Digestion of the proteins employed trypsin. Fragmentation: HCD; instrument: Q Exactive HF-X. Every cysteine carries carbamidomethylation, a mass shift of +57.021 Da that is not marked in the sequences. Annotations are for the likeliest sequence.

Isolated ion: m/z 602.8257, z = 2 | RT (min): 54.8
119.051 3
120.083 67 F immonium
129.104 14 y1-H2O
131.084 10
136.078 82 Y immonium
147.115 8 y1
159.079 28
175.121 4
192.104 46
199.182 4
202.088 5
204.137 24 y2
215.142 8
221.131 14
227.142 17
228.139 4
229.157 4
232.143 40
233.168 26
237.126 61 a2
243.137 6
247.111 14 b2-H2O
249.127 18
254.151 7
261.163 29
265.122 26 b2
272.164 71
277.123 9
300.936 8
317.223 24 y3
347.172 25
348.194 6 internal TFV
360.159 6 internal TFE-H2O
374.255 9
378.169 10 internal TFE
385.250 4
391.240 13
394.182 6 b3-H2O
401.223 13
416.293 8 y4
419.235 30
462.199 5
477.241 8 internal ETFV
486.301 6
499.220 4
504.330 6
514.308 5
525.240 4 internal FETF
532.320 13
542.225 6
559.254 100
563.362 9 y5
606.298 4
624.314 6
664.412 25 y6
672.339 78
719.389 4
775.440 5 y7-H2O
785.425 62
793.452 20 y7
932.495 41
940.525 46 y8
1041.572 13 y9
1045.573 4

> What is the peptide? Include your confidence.
YTFETFVIGK (confidence 0.99)

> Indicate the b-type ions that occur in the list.
b2.